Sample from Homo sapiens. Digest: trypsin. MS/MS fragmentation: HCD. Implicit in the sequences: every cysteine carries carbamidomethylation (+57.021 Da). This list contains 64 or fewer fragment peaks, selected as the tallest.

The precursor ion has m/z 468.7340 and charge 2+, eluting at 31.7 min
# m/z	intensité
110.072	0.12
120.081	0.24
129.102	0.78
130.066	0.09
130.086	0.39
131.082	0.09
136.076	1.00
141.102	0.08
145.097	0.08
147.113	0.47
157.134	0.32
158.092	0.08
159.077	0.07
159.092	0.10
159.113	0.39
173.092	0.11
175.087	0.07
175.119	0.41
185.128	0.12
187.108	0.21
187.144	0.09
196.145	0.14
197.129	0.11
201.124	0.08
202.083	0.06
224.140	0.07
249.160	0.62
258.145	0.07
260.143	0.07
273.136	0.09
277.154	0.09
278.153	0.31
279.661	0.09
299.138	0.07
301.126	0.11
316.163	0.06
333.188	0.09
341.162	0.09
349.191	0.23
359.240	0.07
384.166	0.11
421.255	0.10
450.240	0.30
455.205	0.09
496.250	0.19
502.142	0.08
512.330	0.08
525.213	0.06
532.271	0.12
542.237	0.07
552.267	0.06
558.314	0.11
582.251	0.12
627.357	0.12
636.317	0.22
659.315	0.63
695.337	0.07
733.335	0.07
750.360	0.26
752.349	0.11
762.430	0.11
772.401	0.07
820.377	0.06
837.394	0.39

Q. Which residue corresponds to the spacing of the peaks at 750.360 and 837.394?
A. The step is 87.034; serine (S) has residue mass 87.032 and matches it.

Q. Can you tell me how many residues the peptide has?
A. Number of residues: 8.

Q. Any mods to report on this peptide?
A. No.

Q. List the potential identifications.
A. VSNWTAMK
Confidence: 99%

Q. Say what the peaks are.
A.
y1-H2O+	129.102
y1-NH3+	130.086
y1+	147.113
imm. W	159.092
a2+	159.113
b2+	187.108
y2-H2O+	260.143
y2+	278.153
y3+	349.191
y4+	450.240
y5+	636.317
b6+	659.315
y6-NH3+	733.335
y6+	750.360
y7+	837.394

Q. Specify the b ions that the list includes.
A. b2 and b6.